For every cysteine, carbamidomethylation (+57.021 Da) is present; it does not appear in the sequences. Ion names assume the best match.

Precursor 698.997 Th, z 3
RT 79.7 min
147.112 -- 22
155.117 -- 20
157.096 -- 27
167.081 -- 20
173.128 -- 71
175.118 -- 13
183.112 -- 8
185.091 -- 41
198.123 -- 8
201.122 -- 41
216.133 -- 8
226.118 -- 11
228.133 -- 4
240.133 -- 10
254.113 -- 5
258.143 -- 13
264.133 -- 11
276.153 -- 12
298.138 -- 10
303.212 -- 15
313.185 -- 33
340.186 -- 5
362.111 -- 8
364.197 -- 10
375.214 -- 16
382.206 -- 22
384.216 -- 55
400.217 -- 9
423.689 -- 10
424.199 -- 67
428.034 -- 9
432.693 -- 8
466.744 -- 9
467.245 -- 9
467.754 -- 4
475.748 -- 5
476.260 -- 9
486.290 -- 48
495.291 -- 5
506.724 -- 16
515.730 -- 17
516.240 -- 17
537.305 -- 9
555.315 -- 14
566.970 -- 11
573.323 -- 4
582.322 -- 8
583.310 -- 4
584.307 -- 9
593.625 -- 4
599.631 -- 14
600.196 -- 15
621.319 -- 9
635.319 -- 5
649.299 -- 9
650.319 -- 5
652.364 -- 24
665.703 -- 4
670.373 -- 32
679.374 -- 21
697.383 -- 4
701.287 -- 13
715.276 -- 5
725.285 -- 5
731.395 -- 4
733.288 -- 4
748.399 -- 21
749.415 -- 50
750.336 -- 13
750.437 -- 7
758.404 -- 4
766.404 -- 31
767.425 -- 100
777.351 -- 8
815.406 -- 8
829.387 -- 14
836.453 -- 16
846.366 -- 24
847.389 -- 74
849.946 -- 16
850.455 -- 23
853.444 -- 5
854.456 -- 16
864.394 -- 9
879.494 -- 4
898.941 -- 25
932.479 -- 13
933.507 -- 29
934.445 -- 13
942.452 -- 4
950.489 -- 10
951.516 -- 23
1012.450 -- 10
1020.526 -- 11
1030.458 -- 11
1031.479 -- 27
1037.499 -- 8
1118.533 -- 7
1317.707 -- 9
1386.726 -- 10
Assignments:
y1 +K	147.112
y2 +E	276.153
y4 +PL	486.290
y5 +S	573.323
y6 +P	670.373
y7 +P	767.425
y7++	384.216
y8 +S	854.456
y9 +P	951.516
y9++	476.260
b2 +LS	201.122
b7	777.351
b8++ +S	432.693
y2-H2O	258.143
y5-H2O	555.315
y6-H2O	652.364
y7-H2O	749.415
y7-H2O++	375.214
y8-H2O	836.453
y9-H2O	933.507
y10-H3PO4	1020.526
y13-H3PO4	1317.707
y17-H3PO4++	898.941
y18-H3PO4++	942.452
b2-H2O	183.112
b5-H2O	495.291
b6-H3PO4	582.322
b7-H3PO4	679.374
b8-H3PO4	766.404
b8-H2O	846.366
b8-H2O++	423.689
b9-H3PO4	879.494
a2	173.128
internal SP-CO	157.096
internal SP-H2O	167.081
internal SP	185.091
internal SK-H2O	198.123
internal SK	216.133
internal PSK	313.185
internal PLE	340.186
internal SPSK	400.217
internal PPSPLE	621.319
Best match: LSPSKS[Phospho]PSLS[Phospho]PSPPSPLEK (45%); LSPSKS[Phospho]PSLSPSPPS[Phospho]PLEK (25%); LSPS[Phospho]KSPSLS[Phospho]PSPPSPLEK (10%); LSPSKS[Phospho]PSLSPS[Phospho]PPSPLEK (5%)

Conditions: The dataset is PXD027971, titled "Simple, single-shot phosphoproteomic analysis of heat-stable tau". The study's record names Macaca mulatta and Rattus norvegicus. Peptides were generated by digestion with trypsin. The instrument was Q Exactive.